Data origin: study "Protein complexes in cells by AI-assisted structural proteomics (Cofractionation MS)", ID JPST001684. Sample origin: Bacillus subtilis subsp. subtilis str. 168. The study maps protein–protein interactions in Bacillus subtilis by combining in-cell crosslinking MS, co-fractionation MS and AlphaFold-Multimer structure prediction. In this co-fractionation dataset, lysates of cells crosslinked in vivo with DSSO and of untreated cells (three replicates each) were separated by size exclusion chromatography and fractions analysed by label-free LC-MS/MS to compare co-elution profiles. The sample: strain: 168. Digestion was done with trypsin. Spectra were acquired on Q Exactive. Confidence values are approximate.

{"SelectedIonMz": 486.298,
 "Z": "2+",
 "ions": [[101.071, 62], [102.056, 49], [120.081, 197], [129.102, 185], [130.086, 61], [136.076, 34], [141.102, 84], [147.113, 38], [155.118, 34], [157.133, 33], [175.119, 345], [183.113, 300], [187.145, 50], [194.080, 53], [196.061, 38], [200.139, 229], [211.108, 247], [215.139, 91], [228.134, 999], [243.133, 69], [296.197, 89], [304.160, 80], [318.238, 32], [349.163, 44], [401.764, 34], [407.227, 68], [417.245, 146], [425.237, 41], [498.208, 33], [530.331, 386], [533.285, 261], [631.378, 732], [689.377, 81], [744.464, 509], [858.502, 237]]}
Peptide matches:
  LNITILER, probability 99%
PTMs: none; Molecular formula: C43H78N12O13; Theoretical neutral mass: 970.5811 Da; Share of listed intensity explained: 70%; Bonds covered: 7 of 7; Neutral mass: 970.581 Da
Annotated peaks:
ion	m/z
imm(E)	102.056
y1	175.119
internal IT-CO	187.145
a2	200.139
b2-NH3	211.108
internal IT	215.139
b2	228.134
internal LE	243.133
y2	304.160
y3	417.245
b4-NH3	425.237
y4	530.331
y5	631.378
y6	744.464
y7	858.502